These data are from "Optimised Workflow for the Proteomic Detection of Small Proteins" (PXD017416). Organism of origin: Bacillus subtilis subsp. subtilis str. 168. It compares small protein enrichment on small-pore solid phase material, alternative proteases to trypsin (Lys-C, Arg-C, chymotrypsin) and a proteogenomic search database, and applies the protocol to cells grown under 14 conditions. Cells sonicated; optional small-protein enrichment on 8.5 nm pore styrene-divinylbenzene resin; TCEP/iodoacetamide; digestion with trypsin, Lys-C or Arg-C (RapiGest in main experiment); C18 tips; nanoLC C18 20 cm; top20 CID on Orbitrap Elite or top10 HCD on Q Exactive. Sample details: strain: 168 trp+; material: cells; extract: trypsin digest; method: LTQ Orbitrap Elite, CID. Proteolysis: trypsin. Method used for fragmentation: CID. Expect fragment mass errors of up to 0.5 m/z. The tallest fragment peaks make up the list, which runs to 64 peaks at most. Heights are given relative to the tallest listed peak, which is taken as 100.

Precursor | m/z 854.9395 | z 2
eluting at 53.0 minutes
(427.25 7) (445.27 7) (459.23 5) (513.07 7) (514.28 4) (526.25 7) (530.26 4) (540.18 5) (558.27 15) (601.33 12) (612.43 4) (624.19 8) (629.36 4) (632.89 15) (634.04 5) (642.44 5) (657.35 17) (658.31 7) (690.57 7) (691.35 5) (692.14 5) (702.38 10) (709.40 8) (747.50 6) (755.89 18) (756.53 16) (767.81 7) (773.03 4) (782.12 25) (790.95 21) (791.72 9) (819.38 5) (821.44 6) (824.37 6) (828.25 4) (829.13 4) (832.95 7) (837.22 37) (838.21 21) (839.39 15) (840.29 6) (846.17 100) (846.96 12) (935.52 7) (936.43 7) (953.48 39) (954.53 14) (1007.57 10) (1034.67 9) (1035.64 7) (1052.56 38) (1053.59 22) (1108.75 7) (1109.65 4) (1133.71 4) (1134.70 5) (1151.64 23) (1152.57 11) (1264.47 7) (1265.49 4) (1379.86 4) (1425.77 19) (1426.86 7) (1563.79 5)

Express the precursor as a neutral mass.
Take the m/z, subtract 1.00728, multiply what remains by 2, and you get 1707.864 Da.

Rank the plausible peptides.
{"VVMDLVVNHTSTEHK": 0.99}

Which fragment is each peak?
514.28: y4, 601.33: y5, 702.38: y6, 839.39: y7, 953.48: y8, 1052.56: y9, 1151.64: y10, 632.89: y11^2, 1379.86: y12, 690.57: y12^2, 755.89: y13^2, 445.27: b4, 558.27: b5, 657.35: b6, 756.53: b7, 1007.57: b9, 1108.75: b10, 1425.77: b13, 782.12: b14^2, 821.44: y7-H2O, 935.52: y8-H2O, 936.43: y8-NH3, 1133.71: y10-H2O, 427.25: b4-H2O, 530.26: a5, 629.36: a6, 846.17: precursor-H2O^2, 658.31: b6 M+1, 840.29: y7 M+1, 954.53: y8 M+1, 1053.59: y9 M+1, 1109.65: b10 M+1, 1152.57: y10 M+1, 1426.86: b13 M+1